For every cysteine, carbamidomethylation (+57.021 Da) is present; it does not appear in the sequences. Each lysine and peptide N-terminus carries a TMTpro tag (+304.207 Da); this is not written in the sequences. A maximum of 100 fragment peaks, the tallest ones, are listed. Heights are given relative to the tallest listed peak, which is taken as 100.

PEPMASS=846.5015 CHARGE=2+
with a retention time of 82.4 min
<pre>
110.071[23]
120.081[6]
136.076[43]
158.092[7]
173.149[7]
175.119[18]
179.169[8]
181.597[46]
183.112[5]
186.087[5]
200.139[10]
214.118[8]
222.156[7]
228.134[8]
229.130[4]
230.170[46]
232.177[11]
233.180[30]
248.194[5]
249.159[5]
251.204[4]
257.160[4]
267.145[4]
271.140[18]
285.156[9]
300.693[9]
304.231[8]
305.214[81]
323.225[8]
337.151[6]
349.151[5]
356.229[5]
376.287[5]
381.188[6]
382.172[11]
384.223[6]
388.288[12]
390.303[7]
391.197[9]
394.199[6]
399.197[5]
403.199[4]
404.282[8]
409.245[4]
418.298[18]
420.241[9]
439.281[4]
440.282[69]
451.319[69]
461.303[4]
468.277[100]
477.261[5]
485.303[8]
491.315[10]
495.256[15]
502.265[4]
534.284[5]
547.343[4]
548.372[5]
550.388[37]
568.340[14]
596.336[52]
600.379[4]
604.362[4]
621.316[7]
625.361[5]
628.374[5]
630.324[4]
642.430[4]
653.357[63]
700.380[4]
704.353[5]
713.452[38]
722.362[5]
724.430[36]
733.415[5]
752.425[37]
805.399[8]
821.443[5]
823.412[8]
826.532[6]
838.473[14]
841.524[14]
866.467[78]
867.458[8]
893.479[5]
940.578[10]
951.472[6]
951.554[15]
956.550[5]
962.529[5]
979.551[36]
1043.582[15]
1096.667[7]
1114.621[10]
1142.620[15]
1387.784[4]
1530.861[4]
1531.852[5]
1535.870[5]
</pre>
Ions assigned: imm Y = 136.08, internal-QG-CO = 158.09, internal-QG = 186.09, internal-NL-CO = 200.14, internal-VN = 214.12, internal-NL = 228.13, internal-GVN = 271.14, internal-QGV = 285.16, cleaved tag = 305.21, internal-GVNL = 384.22, internal-NLY = 391.20, internal-QGVN = 399.20, a1 = 440.28, y1 = 451.32, b1 = 468.28, y2 = 550.39, a2 = 568.34, b2 = 596.34, a3 = 625.36, b3 = 653.36, y3 = 713.45, a4 = 724.43, b4 = 752.43, y4 = 826.53, a5 = 838.47, b5 = 866.47, y5 = 940.58, a6 = 951.55, b6-NH3 = 962.53, b6 = 979.55, y7 = 1096.67, a7 = 1114.62, b7 = 1142.62
Peptide: YQGVNLYVK (99%)
Formula: C67[13C]14H128N14[15N]4O20
Error: -1.1 ppm
Bond coverage: 8 of 8

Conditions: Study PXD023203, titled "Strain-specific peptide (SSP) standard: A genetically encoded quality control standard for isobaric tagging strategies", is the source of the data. The analysed material came from Mus musculus. Recorded for this sample: material: liver; mixed channels: liver from 8 mouse strains (129S1/SvImJ, A/J, C57BL/6J, CAST/EiJ, NOD/ShiLtJ, NZO/HlLtJ, PWK/PhJ, WSB/EiJ). The protease used was trypsin. The peptide ions were fragmented by HCD; the mass spectrometer was Orbitrap Eclipse.